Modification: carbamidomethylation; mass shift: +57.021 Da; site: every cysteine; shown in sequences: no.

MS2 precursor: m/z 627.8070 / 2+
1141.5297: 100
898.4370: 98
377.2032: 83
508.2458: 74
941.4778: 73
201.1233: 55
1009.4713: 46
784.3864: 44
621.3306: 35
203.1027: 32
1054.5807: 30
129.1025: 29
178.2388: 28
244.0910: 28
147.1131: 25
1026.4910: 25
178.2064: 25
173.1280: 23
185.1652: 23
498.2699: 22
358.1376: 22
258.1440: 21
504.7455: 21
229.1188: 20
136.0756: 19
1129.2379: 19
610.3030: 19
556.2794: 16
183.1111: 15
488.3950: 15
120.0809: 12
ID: LDQNYLMTEK (99%)
PTMs: none
Chemical formula: C54H87N13O19S
Monoisotopic mass: 1253.5962 Da
Error: +2.6 ppm
Bond coverage: 8 of 9
Source protein: Unconventional myosin-IXa-like isoform X1 (LOC113503375, A0A7E5WK61)
Peaks accounted for:
1141.5297: 100 (y9)
898.4370: 98 (y7)
377.2032: 83 (y3)
508.2458: 74 (y4)
941.4778: 73 (none)
201.1233: 55 (a2)
1009.4713: 46 (y8-NH3)
784.3864: 44 (y6)
621.3306: 35 (y5)
203.1027: 32 (none)
1054.5807: 30 (none)
129.1025: 29 (y1-H2O)
178.2388: 28 (none)
244.0910: 28 (internal DQ)
147.1131: 25 (y1)
1026.4910: 25 (y8)
178.2064: 25 (none)
173.1280: 23 (none)
185.1652: 23 (none)
498.2699: 22 (none)
358.1376: 22 (internal DQN)
258.1440: 21 (y2-H2O)
504.7455: 21 (y8-H2O^2+)
229.1188: 20 (b2)
136.0756: 19 (imm. Y)
1129.2379: 19 (none)
610.3030: 19 (none)
556.2794: 16 (none)
183.1111: 15 (none)
488.3950: 15 (none)
120.0809: 12 (none)

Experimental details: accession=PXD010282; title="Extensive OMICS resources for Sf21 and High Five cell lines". Organisms in this study: Spodoptera frugiperda and Trichoplusia ni. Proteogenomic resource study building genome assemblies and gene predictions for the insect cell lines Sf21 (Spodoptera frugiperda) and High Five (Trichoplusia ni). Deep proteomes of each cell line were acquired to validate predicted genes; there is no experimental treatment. The sample: strain: High Five; material: cells; extract: tryptic peptides, high pH reversed-phase prefractionated; method: MaxQuant Andromeda peak list, HCD FTMS. Digested with trypsin. Where isotope peaks gave a fragment's charge, it was converted to its singly charged m/z.